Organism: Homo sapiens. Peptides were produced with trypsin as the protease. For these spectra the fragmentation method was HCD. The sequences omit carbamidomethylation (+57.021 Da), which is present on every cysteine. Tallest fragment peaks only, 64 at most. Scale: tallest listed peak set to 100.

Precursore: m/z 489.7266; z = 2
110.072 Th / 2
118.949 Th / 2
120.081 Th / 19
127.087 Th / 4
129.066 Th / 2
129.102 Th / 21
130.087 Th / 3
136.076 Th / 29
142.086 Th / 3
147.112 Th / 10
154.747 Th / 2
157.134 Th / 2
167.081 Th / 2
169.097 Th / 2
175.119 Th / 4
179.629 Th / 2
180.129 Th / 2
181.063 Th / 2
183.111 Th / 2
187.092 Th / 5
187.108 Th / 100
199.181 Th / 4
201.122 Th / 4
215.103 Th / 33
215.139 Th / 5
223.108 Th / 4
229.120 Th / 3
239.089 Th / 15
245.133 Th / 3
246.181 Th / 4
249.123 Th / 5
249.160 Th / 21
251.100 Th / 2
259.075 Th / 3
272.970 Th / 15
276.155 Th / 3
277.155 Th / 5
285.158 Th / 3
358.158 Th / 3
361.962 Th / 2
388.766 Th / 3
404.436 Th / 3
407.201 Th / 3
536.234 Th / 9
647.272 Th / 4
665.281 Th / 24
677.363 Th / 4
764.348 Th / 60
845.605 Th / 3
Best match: DVVEQ(deam)MEK 99%
Formula: C40H67N9O17S
Error: +1.1 ppm
Intensity explained: 59%
Source protein: Kinectin (KTN1, Q86UP2)
Protein's organism: Homo sapiens
Ions assigned:
110.072 Th / 2 ?
118.949 Th / 2 ?
120.081 Th / 19 ?
127.087 Th / 4 ?
129.066 Th / 2 ?
129.102 Th / 21 y1-H2O
130.087 Th / 3 y1-NH3
136.076 Th / 29 ?
142.086 Th / 3 ?
147.112 Th / 10 y1
154.747 Th / 2 ?
157.134 Th / 2 ?
167.081 Th / 2 ?
169.097 Th / 2 ?
175.119 Th / 4 ?
179.629 Th / 2 ?
180.129 Th / 2 ?
181.063 Th / 2 ?
183.111 Th / 2 ?
187.092 Th / 5 ?
187.108 Th / 100 a2
199.181 Th / 4 ?
201.122 Th / 4 internal VE-CO
215.103 Th / 33 b2
215.139 Th / 5 ?
223.108 Th / 4 ?
229.120 Th / 3 internal VE
239.089 Th / 15 ?
245.133 Th / 3 ?
246.181 Th / 4 ?
249.123 Th / 5 ?
249.160 Th / 21 ?
251.100 Th / 2 ?
259.075 Th / 3 ?
272.970 Th / 15 ?
276.155 Th / 3 y2
277.155 Th / 5 ?
285.158 Th / 3 ?
358.158 Th / 3 internal VEQ(deam)
361.962 Th / 2 ?
388.766 Th / 3 ?
404.436 Th / 3 ?
407.201 Th / 3 y3
536.234 Th / 9 y4
647.272 Th / 4 y5-H2O
665.281 Th / 24 y5
677.363 Th / 4 ?
764.348 Th / 60 y6
845.605 Th / 3 ?